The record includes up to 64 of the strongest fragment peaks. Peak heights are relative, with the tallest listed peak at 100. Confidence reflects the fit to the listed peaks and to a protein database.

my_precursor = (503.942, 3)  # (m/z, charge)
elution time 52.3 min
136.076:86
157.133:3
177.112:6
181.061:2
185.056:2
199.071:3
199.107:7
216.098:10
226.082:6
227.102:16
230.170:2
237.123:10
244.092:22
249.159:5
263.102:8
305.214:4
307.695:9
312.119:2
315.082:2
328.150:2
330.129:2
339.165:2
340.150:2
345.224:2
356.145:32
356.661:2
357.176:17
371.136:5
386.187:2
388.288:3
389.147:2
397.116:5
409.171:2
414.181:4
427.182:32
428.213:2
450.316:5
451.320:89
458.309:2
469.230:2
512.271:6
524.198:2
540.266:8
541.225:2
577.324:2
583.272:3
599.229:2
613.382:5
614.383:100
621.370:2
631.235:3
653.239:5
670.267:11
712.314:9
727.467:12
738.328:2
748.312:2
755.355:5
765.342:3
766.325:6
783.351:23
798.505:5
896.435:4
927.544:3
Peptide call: NEIPEEALYK[TMTpro]
Confidence: 99%
PTMs: a TMTpro tag on K10; Elemental formula: C62[13C]7H109N13[15N]2O22; Calculated monoisotopic mass: 1508.8047 Da; Explained intensity: 81%; Bonds covered: 7 of 9; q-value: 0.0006; Organism: Mus musculus; Observed mass: 1508.804 Da; Residues the ladder does not order: N1-E2, P4-E5
Annotated peaks: 136.076 immonium Y, 199.107 int PE-CO, 216.098 a2, 226.082 b2-H2O, 227.102 int PE, 244.092 b2, 305.214 cleaved tag, 307.695 y2(2+), 312.119 int EEA-H2O, 330.129 int EEA, 339.165 b3-H2O, 340.150 b3-NH3, 356.145 int PEE, 357.176 b3, 427.182 int PEEA, 451.320 y1, 469.230 int EIPE, 540.266 int PEEAL, 577.324 y7(2+), 583.272 b5, 614.383 y2, 712.314 b6, 727.467 y3, 755.355 a7, 765.342 b7-H2O, 766.325 b7-NH3, 783.351 b7, 798.505 y4, 896.435 b8, 927.544 y5

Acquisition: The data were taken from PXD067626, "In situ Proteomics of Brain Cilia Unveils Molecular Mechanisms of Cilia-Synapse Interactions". Sample source (organism): Mus musculus. Recorded for this sample: extract: streptavidin-enriched biotinylated proteins; fraction: fraction 1. Protease for the digest: trypsin. Note that fragmentation was by HCD.